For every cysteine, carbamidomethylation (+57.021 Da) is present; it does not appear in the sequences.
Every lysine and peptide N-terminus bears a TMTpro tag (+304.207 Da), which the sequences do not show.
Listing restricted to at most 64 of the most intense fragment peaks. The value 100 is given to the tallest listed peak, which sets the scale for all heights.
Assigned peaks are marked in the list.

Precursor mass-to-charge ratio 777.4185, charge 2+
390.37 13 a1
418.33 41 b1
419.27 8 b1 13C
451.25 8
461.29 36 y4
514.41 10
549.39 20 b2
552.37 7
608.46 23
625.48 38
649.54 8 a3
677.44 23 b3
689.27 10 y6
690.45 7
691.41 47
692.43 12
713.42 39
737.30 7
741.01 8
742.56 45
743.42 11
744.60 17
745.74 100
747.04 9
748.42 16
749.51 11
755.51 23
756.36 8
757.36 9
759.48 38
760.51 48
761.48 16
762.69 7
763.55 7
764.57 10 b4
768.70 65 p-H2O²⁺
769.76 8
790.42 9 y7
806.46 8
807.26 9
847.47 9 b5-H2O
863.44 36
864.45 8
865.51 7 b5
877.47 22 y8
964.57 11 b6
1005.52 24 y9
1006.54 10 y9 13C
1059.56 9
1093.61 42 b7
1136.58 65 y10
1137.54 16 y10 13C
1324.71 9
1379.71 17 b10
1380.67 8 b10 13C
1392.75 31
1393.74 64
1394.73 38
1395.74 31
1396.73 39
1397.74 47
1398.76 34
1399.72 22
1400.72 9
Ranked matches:
  LMQSTVESAQR (99%)
Molecular formula: C58[13C]7H113N17[15N]2O22S
Calculated monoisotopic mass: 1552.8204 Da
Error: +1.3 ppm
Matched intensity: 33%
Source protein: C-1-tetrahydrofolate synthase, cytoplasmic (Mthfd1, P27653)
Protein positions: 283-293
Residues whose order the peaks leave open: S8-Q10

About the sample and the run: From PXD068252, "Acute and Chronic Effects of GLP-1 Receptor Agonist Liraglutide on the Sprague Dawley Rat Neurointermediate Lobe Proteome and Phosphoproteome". Sample organism: Rattus norvegicus. Conditions of this sample: material: neurointermediate lobe of pituitary; strain: Sprague Dawley; fraction: 10. Digest: trypsin. Recorded with CID fragmentation (instrument: Orbitrap Fusion Lumos). MS2 resolution: low (0.5 m/z tolerance).